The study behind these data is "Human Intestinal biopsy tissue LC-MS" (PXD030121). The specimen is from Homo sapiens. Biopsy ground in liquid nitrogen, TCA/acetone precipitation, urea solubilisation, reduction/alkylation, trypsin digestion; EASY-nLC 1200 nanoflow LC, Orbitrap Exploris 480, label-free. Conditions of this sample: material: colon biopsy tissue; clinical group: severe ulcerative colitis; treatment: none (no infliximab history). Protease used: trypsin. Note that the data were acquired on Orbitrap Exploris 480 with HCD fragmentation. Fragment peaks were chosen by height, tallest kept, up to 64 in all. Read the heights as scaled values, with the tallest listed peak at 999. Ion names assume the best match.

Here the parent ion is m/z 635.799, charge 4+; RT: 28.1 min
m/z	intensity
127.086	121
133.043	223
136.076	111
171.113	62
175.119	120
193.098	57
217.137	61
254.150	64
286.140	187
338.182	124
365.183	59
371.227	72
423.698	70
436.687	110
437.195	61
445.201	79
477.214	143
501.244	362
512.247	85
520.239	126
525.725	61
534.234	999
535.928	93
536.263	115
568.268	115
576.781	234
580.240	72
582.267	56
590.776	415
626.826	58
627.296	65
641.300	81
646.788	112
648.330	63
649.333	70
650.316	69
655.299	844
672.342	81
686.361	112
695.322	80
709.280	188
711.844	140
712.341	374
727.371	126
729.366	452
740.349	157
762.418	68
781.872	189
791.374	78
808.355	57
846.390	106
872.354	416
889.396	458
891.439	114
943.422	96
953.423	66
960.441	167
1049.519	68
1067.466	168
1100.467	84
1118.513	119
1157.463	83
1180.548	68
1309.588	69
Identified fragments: y1 +R at 175.119, y2 +Y at 338.182, y3 +Y at 501.244, y4 +K[Carbamyl] at 672.342, y5 +G at 729.366, y5²⁺ at 365.183, y6 +C[Carbamidomethyl] at 889.396, y6²⁺ at 445.201, y7 +A at 960.441, y9 +GT at 1118.513, b6 at 695.322, b9 +SGN at 953.423, b9²⁺ at 477.214, b10 +N at 1067.466, b10²⁺ at 534.234, b11 +I at 1180.548, b11²⁺ at 590.776, b12 +E at 1309.588, b12²⁺ at 655.299, b12³⁺ at 437.195, b13²⁺ +L at 711.844, b14²⁺ +G at 740.349, y5-NH3 at 712.341, y6-NH3²⁺ at 436.687, b10-NH3²⁺ at 525.725, b11-NH3²⁺ at 582.267, b12-NH3²⁺ at 646.788, b15-H2O²⁺ at 781.872, LG internal at 171.113, imm C(cam) at 133.043, imm Y at 136.076
Top hit: TGVHHYSGNNIELGTAC[Carbamidomethyl]GK[Carbamyl]YYR
Posterior probability: 90%
Modified residues: carbamidomethylation on C17 and carbamylation on K19; Molecular formula: C109H162N34O35S; Theoretical neutral mass: 2539.1663 Da; Share of listed intensity explained: 65%; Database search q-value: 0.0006; Protein match: Large ribosomal subunit protein eL30 (RPL30, P62888); Protein positions: 69-90; Organism: Homo sapiens; Residues the ladder does not order: T1-Y6, S7-N9